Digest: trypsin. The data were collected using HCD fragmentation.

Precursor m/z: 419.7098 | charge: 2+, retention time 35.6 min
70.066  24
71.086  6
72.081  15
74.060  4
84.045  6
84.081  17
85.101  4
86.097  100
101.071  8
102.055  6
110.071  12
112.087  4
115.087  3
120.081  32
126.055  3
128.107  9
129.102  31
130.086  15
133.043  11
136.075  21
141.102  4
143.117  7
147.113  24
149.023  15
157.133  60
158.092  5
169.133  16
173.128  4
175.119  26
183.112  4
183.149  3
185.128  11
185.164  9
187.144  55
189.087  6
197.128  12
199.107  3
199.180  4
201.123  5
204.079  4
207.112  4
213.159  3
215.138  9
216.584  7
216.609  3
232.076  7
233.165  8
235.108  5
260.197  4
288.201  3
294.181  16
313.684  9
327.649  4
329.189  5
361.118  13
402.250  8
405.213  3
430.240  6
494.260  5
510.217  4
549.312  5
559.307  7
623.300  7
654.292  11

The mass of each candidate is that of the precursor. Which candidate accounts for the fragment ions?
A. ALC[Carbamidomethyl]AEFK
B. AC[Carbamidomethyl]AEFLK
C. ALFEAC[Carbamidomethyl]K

A: ALC[Carbamidomethyl]AEFK.

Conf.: high, 95%
Peak annotations:
imm. E-H2O	84.05
imm. K-NH3	84.08
imm. L/I	86.10
imm. E	102.06
imm. F	120.08
y1-H2O	129.10
y1-NH3	130.09
imm. C(cam)	133.04
y1	147.11
a2	157.13
b2	185.13
y2	294.18
y5^2	327.65
int. C[Carbamidomethyl]AE	361.12
y3-H2O	405.21
y4	494.26
y5	654.29